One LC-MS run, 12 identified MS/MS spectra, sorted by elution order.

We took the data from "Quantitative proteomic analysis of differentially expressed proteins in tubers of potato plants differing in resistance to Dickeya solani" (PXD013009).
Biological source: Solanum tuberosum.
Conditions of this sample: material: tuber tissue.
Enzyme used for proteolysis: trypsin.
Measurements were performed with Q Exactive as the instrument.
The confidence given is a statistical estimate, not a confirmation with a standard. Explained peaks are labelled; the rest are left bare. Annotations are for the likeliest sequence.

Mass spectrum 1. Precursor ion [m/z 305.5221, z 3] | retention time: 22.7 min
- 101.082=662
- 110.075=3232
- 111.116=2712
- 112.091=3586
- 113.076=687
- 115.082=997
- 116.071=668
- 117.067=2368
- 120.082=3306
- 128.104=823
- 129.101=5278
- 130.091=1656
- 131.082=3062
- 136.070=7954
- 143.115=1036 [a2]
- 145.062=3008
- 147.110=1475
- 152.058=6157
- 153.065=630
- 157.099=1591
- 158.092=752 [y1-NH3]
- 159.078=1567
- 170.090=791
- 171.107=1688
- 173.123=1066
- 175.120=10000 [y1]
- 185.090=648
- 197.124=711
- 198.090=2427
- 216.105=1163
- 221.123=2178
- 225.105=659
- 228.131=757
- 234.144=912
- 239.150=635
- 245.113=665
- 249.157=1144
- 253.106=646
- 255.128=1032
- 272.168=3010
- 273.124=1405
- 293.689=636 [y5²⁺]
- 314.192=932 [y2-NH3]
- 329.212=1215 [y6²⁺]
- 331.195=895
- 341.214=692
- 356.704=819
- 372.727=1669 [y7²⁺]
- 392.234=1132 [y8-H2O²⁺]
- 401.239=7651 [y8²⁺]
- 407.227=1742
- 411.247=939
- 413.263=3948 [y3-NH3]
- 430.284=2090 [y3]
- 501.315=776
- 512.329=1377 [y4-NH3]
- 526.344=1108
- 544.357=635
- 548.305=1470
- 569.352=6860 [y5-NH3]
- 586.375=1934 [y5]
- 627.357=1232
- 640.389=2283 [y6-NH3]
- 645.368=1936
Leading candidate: IGSAGVVRR
P(correct): 0.99
Intensity explained: 34% | Neutral mass: 913.544 Da | Order not shown by the fragments: G5-V6, V7-R8

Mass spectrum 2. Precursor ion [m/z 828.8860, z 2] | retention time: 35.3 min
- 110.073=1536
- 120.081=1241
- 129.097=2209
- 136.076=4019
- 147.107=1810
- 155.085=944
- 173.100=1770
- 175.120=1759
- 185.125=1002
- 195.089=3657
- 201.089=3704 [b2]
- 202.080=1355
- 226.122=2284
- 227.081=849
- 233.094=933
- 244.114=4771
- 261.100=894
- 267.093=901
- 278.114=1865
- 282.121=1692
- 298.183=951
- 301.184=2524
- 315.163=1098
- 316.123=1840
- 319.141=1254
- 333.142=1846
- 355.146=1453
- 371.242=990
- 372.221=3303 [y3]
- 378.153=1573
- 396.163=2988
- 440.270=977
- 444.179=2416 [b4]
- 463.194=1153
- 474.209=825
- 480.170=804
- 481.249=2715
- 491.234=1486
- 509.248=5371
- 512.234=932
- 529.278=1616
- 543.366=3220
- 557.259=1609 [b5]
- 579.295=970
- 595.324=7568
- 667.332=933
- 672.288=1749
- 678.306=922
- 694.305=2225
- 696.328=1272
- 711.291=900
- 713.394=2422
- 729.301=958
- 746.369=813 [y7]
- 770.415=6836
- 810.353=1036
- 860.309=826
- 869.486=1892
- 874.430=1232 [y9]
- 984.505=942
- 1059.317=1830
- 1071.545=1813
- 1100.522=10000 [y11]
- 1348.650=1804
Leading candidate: AEDQLPEGASESAPQK
P(correct): 0.90
Intensity explained: 18% | Neutral mass: 1655.757 Da | Order not shown by the fragments: A1-E2, D3-Q4, P6-E7, G8-A9, S10-A13, P14-K16

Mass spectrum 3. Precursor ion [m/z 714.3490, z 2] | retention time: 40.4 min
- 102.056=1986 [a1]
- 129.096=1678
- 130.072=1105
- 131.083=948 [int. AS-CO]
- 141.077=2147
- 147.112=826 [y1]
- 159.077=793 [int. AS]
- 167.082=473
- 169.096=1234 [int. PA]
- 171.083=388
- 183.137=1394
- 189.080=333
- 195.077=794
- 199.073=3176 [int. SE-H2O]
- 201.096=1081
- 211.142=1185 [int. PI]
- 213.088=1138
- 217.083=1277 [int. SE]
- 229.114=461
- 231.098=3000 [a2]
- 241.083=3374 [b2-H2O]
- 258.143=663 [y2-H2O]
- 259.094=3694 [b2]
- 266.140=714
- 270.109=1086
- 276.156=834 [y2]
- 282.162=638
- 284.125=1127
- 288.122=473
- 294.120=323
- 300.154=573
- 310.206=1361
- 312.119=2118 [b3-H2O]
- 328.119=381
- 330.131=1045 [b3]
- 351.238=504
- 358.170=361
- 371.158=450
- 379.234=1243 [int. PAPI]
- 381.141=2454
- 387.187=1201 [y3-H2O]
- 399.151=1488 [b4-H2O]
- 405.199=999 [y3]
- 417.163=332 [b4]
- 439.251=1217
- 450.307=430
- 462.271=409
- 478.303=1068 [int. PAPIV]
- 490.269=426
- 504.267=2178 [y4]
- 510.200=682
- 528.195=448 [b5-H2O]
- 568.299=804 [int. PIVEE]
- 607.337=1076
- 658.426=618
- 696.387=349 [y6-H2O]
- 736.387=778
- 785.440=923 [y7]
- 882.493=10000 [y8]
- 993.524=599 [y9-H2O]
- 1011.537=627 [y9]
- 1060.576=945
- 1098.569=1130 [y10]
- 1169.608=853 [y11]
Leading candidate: EEASEPAPIVEEK
P(correct): 0.99
Intensity explained: 64% | Source protein: Uncharacterized protein (KY290_002747, A0ABQ7WT47) | Neutral mass: 1426.683 Da | Order not shown by the fragments: A7-I9

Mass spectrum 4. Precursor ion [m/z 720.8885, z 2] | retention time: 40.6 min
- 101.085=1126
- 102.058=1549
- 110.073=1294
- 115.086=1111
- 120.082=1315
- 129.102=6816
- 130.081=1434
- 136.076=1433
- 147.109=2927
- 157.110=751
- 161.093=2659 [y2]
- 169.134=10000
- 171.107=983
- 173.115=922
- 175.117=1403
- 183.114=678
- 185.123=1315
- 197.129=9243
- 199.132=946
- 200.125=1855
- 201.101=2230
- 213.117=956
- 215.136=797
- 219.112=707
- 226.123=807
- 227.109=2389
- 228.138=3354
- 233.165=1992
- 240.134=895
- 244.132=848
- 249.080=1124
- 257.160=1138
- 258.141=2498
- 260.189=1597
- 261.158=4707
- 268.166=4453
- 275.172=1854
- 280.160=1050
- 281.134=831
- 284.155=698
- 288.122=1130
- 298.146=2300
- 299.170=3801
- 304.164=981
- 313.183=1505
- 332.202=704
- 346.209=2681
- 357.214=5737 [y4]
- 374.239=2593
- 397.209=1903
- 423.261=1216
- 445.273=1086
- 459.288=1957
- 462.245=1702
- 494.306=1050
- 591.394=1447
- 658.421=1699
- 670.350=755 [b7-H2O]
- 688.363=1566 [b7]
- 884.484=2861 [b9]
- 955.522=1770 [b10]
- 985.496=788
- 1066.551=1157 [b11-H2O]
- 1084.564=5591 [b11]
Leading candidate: VKANTSSPVAEPVAA
P(correct): 0.90
Intensity explained: 17% | Source protein: dihydrolipoyl dehydrogenase (LOC102602804, M0ZSL5) | Neutral mass: 1439.762 Da | Order not shown by the fragments: V1-S7, P8-V9, P12-V13

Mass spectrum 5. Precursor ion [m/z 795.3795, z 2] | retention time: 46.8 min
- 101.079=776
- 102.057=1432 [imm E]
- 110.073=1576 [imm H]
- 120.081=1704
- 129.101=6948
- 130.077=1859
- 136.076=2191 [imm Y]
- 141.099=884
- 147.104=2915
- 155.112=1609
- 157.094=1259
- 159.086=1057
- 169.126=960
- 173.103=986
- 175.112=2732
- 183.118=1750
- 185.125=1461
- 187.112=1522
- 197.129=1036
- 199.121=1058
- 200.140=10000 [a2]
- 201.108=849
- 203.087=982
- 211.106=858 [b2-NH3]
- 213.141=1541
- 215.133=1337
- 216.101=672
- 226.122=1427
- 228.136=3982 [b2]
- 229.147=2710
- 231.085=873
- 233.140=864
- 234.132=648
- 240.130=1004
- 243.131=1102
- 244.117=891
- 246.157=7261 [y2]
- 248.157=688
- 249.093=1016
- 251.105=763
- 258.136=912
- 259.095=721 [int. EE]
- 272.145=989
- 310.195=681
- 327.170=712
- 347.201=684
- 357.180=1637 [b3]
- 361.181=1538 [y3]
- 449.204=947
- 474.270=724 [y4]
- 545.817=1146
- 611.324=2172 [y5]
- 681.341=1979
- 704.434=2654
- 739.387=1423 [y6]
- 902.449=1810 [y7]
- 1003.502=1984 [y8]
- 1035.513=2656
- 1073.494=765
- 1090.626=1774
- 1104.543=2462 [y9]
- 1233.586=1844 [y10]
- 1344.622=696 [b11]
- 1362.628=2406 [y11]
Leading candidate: NIEETTYQHIDAR
P(correct): 0.99
Intensity explained: 42% | Neutral mass: 1588.744 Da | Order not shown by the fragments: N1-I2, A12-R13

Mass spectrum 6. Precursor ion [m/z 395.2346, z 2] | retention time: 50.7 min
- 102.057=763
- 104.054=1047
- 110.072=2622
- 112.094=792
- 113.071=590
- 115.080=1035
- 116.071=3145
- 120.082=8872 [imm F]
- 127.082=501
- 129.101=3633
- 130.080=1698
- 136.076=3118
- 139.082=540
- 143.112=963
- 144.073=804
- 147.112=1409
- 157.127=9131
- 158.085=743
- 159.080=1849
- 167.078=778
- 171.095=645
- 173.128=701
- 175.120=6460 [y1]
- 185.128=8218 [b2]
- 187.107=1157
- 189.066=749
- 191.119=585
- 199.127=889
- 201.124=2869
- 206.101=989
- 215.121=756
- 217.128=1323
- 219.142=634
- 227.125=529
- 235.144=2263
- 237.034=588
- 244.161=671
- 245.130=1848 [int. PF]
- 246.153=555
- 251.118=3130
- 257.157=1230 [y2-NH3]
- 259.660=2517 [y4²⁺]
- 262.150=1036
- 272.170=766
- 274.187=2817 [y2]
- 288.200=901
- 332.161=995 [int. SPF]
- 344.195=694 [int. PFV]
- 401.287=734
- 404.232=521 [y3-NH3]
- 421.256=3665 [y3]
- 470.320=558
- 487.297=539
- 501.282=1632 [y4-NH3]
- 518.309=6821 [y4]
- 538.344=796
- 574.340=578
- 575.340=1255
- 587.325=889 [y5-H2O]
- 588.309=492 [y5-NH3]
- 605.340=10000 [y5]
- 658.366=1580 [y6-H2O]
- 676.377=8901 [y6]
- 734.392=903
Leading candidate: IASPFVR
P(correct): 0.99
Intensity explained: 52% | Neutral mass: 788.455 Da | Order not shown by the fragments: none

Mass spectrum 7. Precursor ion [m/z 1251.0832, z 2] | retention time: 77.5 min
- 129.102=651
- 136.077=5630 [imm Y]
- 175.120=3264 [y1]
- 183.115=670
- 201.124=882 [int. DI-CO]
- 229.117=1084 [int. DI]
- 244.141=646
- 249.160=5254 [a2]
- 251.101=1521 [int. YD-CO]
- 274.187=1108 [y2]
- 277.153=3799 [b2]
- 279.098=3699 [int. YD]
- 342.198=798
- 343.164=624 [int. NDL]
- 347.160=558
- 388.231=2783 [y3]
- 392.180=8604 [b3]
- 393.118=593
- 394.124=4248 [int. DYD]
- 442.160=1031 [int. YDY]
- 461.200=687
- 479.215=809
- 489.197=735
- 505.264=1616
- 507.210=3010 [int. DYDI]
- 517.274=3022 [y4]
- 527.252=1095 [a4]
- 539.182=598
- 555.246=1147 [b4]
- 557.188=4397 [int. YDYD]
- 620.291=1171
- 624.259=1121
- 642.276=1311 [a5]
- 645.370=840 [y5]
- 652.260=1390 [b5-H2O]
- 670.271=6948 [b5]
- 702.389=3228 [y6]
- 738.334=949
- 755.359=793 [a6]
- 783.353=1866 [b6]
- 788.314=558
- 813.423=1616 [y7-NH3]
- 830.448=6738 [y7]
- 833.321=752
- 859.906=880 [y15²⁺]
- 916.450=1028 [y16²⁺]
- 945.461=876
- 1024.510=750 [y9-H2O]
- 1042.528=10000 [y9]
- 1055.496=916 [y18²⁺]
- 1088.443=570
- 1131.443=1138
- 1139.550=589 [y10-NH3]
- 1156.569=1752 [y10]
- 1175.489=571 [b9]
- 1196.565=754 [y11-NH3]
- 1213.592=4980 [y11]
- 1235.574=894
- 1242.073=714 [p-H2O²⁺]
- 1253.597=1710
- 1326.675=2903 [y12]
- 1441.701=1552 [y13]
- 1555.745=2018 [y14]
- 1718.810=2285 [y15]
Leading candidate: IYDYDIYNDLGNPDQGKENVR
P(correct): 0.99
Intensity explained: 86% | Neutral mass: 2500.152 Da | Order not shown by the fragments: I1-Y2, P13-D14

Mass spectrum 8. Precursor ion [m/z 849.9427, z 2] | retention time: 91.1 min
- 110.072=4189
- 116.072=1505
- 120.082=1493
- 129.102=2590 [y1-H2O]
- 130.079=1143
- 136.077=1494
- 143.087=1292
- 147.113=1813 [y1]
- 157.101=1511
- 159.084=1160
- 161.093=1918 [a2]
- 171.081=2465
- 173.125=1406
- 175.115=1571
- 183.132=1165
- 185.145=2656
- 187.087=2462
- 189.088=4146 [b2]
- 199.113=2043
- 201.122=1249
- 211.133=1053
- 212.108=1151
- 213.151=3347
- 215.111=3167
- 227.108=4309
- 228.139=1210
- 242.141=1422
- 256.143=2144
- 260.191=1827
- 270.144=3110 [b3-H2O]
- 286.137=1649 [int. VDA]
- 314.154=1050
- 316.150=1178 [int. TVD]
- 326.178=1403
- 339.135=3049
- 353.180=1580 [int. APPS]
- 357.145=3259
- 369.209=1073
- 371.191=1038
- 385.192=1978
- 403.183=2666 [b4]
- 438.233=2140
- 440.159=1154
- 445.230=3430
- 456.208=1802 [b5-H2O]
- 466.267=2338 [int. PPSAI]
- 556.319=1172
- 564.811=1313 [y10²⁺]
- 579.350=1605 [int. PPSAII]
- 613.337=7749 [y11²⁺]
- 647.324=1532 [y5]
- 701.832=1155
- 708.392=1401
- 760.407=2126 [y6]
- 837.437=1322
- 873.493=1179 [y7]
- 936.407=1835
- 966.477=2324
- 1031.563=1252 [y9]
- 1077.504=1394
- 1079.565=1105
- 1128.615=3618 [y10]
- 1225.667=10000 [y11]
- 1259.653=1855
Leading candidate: STVDAPPSAIIEEELK
P(correct): 0.99
Intensity explained: 40% | Source protein: GRIP and coiled-coil domain-containing protein (LOC102604558, M1BJX6) | Neutral mass: 1697.871 Da | Order not shown by the fragments: S1-T2, V3-D4, S8-A9, E12-L15

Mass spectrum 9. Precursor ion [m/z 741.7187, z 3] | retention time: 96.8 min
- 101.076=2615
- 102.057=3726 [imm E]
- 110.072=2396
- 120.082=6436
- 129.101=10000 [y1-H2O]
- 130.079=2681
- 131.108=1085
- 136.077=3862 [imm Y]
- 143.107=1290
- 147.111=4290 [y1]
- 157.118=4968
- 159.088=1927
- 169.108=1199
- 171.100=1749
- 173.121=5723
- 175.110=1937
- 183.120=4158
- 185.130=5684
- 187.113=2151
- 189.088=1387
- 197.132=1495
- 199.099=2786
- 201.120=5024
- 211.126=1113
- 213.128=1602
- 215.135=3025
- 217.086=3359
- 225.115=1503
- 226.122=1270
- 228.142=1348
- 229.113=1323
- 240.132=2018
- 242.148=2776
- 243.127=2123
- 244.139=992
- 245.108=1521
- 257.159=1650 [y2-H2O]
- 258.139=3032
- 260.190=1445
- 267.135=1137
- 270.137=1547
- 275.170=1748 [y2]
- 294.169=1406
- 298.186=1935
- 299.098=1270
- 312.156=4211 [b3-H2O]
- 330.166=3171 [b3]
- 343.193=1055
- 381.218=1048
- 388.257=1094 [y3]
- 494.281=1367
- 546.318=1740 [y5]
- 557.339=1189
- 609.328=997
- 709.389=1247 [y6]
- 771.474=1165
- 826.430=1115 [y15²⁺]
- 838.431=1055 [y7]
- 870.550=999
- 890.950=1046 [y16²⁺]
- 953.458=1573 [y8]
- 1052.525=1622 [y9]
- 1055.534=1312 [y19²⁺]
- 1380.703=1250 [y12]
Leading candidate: ISELESALAEKVDEYGTLQK
P(correct): 0.99
Intensity explained: 31% | Source protein: NAB domain-containing protein (KY290_026963, A0ABQ7UXY4) | Neutral mass: 2222.134 Da | Order not shown by the fragments: S2-E3, S6-L8, A9-K11, G16-T17

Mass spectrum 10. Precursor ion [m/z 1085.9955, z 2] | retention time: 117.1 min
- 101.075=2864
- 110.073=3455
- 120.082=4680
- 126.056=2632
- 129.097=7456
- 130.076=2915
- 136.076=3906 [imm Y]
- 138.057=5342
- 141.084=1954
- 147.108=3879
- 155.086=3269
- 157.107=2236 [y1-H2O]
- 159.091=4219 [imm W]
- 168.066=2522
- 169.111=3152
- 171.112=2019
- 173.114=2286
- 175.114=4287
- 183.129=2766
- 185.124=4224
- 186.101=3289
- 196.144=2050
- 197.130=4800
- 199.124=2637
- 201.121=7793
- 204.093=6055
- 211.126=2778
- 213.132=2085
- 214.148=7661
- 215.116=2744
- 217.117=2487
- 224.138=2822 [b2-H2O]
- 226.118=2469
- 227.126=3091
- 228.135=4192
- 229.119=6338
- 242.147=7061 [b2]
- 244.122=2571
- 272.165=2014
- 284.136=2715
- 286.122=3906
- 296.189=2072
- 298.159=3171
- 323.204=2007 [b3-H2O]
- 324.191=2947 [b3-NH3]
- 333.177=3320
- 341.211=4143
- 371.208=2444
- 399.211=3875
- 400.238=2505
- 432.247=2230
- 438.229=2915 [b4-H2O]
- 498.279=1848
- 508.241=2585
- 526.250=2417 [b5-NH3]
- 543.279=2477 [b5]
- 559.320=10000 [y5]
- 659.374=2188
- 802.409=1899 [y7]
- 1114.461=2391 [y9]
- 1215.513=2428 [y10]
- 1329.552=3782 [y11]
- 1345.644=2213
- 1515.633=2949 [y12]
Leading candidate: QLVDSLWNTC(mmts)YNEPSSLR
P(correct): 0.90
Intensity explained: 26% | Source protein: TOG domain-containing protein (KY290_035709, A0ABQ7TQW2) | Neutral mass: 2169.976 Da | Order not shown by the fragments: Q1-L2, V3-S5, C10-Y11, N12-E13, P14-R18

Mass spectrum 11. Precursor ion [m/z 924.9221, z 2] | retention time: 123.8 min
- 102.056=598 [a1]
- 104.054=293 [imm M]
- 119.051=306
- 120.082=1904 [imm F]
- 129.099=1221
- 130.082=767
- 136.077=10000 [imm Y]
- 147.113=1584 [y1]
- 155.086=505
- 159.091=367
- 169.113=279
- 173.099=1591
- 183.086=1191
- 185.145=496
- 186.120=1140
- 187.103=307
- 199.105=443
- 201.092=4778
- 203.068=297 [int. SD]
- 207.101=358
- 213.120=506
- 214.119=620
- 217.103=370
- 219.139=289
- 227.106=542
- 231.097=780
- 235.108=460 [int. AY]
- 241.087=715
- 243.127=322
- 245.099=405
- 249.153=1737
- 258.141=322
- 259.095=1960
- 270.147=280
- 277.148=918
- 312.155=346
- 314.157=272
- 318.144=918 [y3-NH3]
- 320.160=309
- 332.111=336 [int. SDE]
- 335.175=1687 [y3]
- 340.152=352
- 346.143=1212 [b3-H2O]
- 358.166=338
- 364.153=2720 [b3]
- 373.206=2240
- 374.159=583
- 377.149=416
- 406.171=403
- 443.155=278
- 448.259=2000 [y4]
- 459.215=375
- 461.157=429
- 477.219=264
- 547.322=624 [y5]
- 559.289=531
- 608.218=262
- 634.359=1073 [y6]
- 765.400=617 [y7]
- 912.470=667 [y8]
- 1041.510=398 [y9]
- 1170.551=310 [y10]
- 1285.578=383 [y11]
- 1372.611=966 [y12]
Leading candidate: EAYLSDEEFMSVLGMK
P(correct): 0.99
Intensity explained: 48% | Source protein: HP domain-containing protein (KY290_023302, A0ABQ7V6X6) | Neutral mass: 1847.830 Da | Order not shown by the fragments: E1-Y3, G14-M15

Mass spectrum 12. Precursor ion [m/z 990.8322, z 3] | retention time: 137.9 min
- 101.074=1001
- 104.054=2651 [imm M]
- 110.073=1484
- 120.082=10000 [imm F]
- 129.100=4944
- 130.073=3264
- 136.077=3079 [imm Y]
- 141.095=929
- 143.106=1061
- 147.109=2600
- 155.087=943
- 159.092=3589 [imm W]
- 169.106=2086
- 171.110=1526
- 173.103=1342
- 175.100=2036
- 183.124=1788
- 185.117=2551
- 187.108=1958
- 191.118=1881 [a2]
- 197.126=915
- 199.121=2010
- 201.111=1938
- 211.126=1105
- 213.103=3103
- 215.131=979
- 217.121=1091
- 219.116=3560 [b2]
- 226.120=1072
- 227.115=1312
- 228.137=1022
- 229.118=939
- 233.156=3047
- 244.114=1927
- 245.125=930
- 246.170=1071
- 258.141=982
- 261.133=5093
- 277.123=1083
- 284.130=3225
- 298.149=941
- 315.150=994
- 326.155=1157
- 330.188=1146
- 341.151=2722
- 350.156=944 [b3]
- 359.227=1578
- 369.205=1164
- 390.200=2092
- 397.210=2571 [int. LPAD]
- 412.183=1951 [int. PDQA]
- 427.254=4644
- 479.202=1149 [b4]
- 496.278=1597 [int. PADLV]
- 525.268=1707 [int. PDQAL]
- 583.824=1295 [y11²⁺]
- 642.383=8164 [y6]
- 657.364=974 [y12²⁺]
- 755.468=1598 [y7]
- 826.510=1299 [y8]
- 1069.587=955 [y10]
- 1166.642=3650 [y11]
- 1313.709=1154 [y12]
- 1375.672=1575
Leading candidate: FAMEMSAVVYKDWVFPDQALPADLVK
P(correct): 0.90
Intensity explained: 40% | Neutral mass: 2969.475 Da | Order not shown by the fragments: F1-A2, M5-V14, D17-Q18, P21-K26